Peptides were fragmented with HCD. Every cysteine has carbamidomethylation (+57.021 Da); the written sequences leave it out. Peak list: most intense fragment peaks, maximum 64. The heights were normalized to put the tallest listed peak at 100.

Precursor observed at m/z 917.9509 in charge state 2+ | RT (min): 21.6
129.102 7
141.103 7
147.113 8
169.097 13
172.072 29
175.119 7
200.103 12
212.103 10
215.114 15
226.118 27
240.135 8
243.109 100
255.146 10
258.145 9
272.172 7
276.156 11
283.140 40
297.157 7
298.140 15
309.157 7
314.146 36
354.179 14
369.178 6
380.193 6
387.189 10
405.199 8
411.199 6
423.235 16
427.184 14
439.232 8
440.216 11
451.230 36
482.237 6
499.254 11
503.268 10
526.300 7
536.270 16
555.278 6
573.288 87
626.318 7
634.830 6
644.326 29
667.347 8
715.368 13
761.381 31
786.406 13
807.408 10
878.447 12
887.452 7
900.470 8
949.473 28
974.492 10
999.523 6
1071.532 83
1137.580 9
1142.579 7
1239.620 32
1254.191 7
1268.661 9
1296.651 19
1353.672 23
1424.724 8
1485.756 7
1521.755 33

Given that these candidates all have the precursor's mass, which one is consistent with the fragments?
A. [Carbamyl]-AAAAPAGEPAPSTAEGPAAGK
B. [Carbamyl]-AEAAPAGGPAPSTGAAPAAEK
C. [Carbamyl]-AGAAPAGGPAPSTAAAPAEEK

C, namely [Carbamyl]-AGAAPAGGPAPSTAAAPAEEK.

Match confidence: 99%
Annotated peaks: y1 +K (147.113); y2 +E (276.156); y3 +E (405.199); y5 +PA (573.288); y6 +A (644.326); y7 +A (715.368); y8 +A (786.406); y9 +T (887.452); y10 +S (974.492); y11 +P (1071.532); y11++ (536.270); y12 +A (1142.579); y13 +P (1239.620); y14 +G (1296.651); y15 +G (1353.672); y16 +A (1424.724); y17 +P (1521.755); y17++ (761.381); b2 +[Carbamyl]-AG (172.072); b3 +A (243.109); b4 +A (314.146); b5 +P (411.199); b6 +A (482.237); y1-H2O (129.102); y2-H2O (258.145); y3-H2O (387.189); y5-H2O (555.278); y6-H2O (626.318); a3 (215.114); internal-AP-CO (141.103); internal-AP (169.097); internal-GAA (200.103); internal-GGP (212.103); internal-PAG (226.118); internal-AAP (240.135); internal-PAGG (283.140); internal-GAAP (297.157); internal-PAE (298.140); internal-APAE (369.178); internal-PAGGP (380.193); internal-PAEE (427.184); internal-PAGGPA (451.230); internal-PSTAAA (499.254)